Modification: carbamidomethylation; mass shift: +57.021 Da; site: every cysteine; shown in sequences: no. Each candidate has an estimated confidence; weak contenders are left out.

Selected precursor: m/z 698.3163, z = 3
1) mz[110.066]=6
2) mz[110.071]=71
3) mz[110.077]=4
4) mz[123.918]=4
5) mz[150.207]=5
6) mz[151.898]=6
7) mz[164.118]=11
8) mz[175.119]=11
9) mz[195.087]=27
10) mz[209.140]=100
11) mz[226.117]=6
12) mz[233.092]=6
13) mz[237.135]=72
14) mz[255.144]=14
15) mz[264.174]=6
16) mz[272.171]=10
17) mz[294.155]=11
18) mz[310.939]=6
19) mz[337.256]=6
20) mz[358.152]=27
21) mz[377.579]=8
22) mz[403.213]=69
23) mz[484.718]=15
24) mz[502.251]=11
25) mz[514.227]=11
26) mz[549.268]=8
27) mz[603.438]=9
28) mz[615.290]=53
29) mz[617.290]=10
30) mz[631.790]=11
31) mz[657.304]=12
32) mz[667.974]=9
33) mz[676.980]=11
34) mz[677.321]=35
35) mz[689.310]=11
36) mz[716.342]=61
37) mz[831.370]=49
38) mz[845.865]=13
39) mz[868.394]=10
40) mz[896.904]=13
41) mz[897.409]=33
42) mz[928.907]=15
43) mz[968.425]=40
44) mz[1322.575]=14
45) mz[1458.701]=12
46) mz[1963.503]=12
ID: HVGHYLGM[Oxidation]DVHDTPDMPR
How sure: firm, 99%
Modified residues: oxidation on M8 | Chemical formula: C89H133N27O28S2 | Precursor error: +0.8 ppm | Share of listed intensity explained: 75% | Backbone bonds with an ion: 9 of 17 | From protein: Xaa-Pro aminopeptidase 3 (XPNPEP3, Q9NQH7) | Protein positions: 421-438 | Residues the ladder does not order: H1-V2, H4-V10, P14-D15
Fragment annotation: 110.066 -> b2-H2O²⁺ | 110.071 -> imm H | 175.119 -> y1 | 195.087 -> internal GH | 209.140 -> a2 | 237.135 -> b2 | 255.144 -> y2-NH3 | 272.171 -> y2 | 294.155 -> b3 | 358.152 -> internal GHY | 403.213 -> y3 | 484.718 -> y8²⁺ | 615.290 -> y5 | 631.790 -> b11²⁺ | 676.980 -> prec-CH4SO³⁺ | 689.310 -> b12²⁺ | 716.342 -> y6 | 831.370 -> y7 | 845.865 -> b15²⁺ | 896.904 -> y16-CH4SO²⁺ | 928.907 -> y16²⁺ | 968.425 -> y8 | 1322.575 -> y12-CH4SO

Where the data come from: The sample originates from Homo sapiens. The experiment used HCD for fragmentation.